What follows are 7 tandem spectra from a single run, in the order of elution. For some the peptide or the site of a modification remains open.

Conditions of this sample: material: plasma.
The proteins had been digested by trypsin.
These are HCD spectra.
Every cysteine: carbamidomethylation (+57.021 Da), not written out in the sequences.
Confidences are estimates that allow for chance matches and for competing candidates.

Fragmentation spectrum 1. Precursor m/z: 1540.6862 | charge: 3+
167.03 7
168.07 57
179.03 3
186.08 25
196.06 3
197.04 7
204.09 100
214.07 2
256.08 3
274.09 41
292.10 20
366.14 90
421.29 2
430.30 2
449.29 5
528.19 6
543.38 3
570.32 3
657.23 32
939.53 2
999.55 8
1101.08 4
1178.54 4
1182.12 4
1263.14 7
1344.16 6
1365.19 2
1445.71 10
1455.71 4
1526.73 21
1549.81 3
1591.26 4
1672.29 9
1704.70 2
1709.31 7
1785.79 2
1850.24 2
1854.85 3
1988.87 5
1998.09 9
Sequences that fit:
- VVLHPNYSQVDIGLIK, glycosylated (about 2823 Da of glycan, composition uncertain), taking the precursor as the M+2 isotope peak (90%)
Neutral mass: 4619.037 Da
Labelled peaks: {"430.30": "y4", "543.38": "y5", "449.29": "b4", "421.29": "a4", "168.07": "HexNAc-2H2O", "186.08": "HexNAc-H2O", "204.09": "HexNAc", "366.14": "HexHexNAc", "528.19": "Hex2HexNAc", "999.55": "Y1++", "1101.08": "Y2++", "1182.12": "Y3++", "1263.14": "Y4++", "1344.16": "Y5++", "1998.09": "Y1"}

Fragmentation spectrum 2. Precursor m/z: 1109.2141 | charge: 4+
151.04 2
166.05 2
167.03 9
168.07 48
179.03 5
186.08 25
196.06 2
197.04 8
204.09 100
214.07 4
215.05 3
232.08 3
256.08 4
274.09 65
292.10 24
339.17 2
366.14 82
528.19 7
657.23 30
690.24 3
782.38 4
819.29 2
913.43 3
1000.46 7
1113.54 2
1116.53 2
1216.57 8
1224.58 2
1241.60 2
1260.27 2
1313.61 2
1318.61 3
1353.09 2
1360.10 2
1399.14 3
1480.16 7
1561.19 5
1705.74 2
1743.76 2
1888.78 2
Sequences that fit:
- TLN[Glycan:HexNAc4Hex5NeuAc2]QSSDELQLSMGNAM[Oxidation]FVK (90%)
Precursor error: +2.1 ppm
Matched intensity: 86%
Neutral mass: 4432.827 Da
Labelled peaks: {"782.38": "y7", "913.43": "y8", "1000.46": "y9", "1113.54": "y10", "1241.60": "y11", "1224.58": "y11-NH3", "168.07": "HexNAc-2H2O", "186.08": "HexNAc-H2O", "204.09": "HexNAc", "274.09": "NeuAc-H2O", "292.10": "NeuAc", "366.14": "HexHexNAc", "528.19": "Hex2HexNAc", "657.23": "HexHexNAcNeuAc", "1216.57": "Y1++", "1399.14": "Y3++", "1480.16": "Y4++", "1561.19": "Y5++"}

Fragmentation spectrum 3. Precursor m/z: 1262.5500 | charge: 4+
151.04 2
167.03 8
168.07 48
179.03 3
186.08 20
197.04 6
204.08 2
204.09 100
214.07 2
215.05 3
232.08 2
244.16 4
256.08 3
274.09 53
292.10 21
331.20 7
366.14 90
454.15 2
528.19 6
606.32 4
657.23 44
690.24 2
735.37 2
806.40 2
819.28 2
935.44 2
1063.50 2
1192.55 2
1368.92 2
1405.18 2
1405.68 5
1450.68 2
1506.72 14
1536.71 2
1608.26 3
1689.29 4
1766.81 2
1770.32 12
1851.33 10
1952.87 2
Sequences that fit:
- LPTQNITFQTESSVAEQEAEFQSPK carrying about 2238 Da of N-glycan of unsettled composition (90%)
Neutral mass: 5046.171 Da
Labelled peaks: {"244.16": "y2", "331.20": "y3", "606.32": "y5", "735.37": "y6", "806.40": "y7", "935.44": "y8", "1063.50": "y9", "1192.55": "y10", "1536.71": "y14", "1766.81": "y16", "168.07": "HexNAc-2H2O", "186.08": "HexNAc-H2O", "204.09": "HexNAc", "274.09": "NeuAc-H2O", "292.10": "NeuAc", "366.14": "HexHexNAc", "528.19": "Hex2HexNAc", "657.23": "HexHexNAcNeuAc", "1405.18": "Y0++", "1506.72": "Y1++", "1608.26": "Y2++", "1689.29": "Y3++", "1770.32": "Y4++", "1851.33": "Y5++", "1405.68": "Y0++ 13C"}

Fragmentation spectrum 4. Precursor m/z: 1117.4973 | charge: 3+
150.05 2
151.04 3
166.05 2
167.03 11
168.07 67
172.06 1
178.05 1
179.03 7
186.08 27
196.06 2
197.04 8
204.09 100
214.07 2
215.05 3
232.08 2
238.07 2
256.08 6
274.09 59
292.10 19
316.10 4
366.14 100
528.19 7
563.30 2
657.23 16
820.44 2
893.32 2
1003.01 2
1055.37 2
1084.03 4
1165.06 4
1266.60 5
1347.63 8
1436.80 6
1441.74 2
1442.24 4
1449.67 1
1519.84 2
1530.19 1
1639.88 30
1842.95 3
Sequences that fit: no peptide assigned
Neutral mass: 3349.470 Da

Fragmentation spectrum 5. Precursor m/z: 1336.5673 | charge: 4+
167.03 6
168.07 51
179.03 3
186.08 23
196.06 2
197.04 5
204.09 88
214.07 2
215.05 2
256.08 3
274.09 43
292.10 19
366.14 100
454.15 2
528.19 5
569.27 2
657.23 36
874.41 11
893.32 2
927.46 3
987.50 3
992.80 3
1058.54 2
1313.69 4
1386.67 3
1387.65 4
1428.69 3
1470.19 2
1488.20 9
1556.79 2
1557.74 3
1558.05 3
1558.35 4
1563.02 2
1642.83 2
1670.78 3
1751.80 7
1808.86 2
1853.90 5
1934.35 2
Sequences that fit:
- N[Glycan:HexNAc5Hex6NeuAc2]ISDGFDGIPDNVDAALALPAHSYSGR at M+1 (90%)
Matched intensity: 88%
Neutral mass: 5342.240 Da (M+1 peak)
Labelled peaks: {"569.27": "y5", "874.41": "y8", "987.50": "y9", "1058.54": "y10", "1313.69": "y13", "1853.90": "y18", "927.46": "y18++", "168.07": "HexNAc-2H2O", "186.08": "HexNAc-H2O", "204.09": "HexNAc", "274.09": "NeuAc-H2O", "292.10": "NeuAc", "366.14": "HexHexNAc", "528.19": "Hex2HexNAc", "657.23": "HexHexNAcNeuAc", "1386.67": "Y0++", "1488.20": "Y1++", "1670.78": "Y3++", "1751.80": "Y4++"}

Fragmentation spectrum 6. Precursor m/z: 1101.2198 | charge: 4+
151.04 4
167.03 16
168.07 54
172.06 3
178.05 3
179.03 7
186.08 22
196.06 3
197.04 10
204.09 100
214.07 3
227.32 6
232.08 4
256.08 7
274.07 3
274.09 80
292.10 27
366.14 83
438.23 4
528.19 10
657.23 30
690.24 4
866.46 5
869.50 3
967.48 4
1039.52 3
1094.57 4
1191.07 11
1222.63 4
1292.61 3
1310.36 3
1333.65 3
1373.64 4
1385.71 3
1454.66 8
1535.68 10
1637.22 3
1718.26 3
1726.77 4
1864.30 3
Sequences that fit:
- SLTFNETYQDISELVYGAK, glycosylated (about 2223 Da of glycan, composition uncertain), taking the precursor as the M+1 isotope peak (90%)
Neutral mass: 4400.850 Da
Labelled peaks: {"438.23": "y4", "866.46": "y8", "1094.57": "y10", "1222.63": "y11", "1385.71": "y12", "168.07": "HexNAc-2H2O", "186.08": "HexNAc-H2O", "204.09": "HexNAc", "366.14": "HexHexNAc", "528.19": "Hex2HexNAc", "1191.07": "Y1++", "1292.61": "Y2++", "1373.64": "Y3++", "1454.66": "Y4++", "1535.68": "Y5++"}

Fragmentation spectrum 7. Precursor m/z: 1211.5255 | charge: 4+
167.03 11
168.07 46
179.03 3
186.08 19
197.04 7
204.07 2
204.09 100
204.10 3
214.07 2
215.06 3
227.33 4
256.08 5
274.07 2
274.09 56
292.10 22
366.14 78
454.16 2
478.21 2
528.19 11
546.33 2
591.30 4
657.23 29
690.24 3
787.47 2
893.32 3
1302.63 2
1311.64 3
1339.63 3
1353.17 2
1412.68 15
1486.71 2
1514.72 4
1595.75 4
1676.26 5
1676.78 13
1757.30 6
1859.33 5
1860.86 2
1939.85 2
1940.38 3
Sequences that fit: no reliable match
Neutral mass: 4842.073 Da